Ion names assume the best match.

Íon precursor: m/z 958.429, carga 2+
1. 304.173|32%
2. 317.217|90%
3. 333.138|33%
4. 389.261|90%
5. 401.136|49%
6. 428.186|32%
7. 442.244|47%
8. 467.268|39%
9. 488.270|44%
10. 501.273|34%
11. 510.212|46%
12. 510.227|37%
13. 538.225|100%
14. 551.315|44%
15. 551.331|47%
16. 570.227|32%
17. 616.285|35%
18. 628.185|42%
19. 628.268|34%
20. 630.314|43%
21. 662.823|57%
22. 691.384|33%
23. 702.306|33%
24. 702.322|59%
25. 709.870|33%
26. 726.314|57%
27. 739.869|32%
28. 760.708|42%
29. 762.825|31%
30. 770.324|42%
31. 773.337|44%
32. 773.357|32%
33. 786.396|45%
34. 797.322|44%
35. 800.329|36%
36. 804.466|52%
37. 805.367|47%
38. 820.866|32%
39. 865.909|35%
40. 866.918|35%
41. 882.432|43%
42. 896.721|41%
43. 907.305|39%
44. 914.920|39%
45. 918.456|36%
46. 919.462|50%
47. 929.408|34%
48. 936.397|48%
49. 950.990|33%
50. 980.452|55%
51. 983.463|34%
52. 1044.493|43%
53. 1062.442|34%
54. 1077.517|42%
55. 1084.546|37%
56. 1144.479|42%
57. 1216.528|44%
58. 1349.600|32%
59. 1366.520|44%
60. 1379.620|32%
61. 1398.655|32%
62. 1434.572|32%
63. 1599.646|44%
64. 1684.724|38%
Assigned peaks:
| m/z | ion |
|---|---|
| 317.217 | y_3 |
| 510.227 | a_5 |
| 538.225 | b_5 |
| 551.315 | y_5 |
| 702.306 | y_6 |
| 773.357 | y_7 |
| 800.329 | b_14++ |
| 936.397 | y_8 |
| 980.452 | b_9 |
| 1599.646 | b_14 |
Putative peptide: DHADVSNQLYAC[+47.9847]YAIGK
ID confidence: speculative
Observed mass: 1914.843 Da

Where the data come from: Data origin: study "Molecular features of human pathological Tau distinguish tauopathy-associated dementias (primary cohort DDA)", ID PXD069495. organism=Homo sapiens. Sample details: material: cerebral cortex; clinical group: chronic traumatic encephalopathy; extract: sarkosyl-insoluble fraction. The digesting enzyme was trypsin. Note that the instrument was timsTOF Pro.